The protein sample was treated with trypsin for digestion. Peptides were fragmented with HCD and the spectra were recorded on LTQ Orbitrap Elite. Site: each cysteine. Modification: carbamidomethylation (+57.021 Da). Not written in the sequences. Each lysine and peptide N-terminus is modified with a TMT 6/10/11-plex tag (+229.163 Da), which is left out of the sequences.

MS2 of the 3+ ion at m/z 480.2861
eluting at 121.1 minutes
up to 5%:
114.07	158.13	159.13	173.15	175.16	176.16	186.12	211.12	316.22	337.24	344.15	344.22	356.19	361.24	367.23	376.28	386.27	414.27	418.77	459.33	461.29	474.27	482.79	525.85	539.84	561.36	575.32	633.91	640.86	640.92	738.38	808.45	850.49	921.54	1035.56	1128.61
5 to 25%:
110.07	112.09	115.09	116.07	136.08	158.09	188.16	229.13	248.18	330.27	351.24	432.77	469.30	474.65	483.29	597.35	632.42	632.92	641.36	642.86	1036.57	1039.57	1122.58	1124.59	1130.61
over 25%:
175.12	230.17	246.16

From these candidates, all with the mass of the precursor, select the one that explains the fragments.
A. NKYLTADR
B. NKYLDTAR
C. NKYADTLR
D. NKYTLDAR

Pick D, NKYTLDAR. b and y ions that find a matching peak: 7 for A, 8 for B, 6 for C and 10 for D.

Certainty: very strong, 99%
Peak annotations: imm R-NH3 (112.09); imm Y (136.08); y1-NH3 (158.09); y1 (175.12); y2-NH3 (229.13); whole tag (230.17); y2 (246.16); a1 (316.22); y3-NH3 (344.15); b1 (344.22); b2 2+ (351.24); b3 2+ (432.77); b4 2+ (483.29); b5 2+ (539.84); y5 (575.32); b6 2+ (597.35); y6 (738.38)